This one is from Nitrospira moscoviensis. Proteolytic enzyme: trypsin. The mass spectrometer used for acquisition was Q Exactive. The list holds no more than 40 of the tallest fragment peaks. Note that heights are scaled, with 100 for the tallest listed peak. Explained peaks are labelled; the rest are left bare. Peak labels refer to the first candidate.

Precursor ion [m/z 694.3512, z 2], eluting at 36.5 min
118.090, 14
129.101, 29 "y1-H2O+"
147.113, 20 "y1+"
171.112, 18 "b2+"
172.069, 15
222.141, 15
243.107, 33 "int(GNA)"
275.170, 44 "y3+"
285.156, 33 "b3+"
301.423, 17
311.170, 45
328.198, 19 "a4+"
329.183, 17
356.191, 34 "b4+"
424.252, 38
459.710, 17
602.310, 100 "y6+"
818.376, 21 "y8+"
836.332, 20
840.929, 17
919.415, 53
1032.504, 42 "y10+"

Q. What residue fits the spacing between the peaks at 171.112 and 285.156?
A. Gap of 114.044 observed, consistent with residue mass 114.043 for asparagine (N).

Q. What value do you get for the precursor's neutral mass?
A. 1386.688 Da; that is (m/z − 1.00728) times 2.

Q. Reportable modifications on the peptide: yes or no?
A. Nope.

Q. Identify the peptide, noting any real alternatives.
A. LGNALTTDPTEAGK
Probability correct: 0.99

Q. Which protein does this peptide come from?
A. Dienelactone hydrolase-like enzyme (NITMOv2_1414, A0A0K2GA41), residues 72 to 85.

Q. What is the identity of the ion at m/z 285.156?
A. Peak m/z 285.156 -> b3+: the first 3 residues (LGN), charge 1+.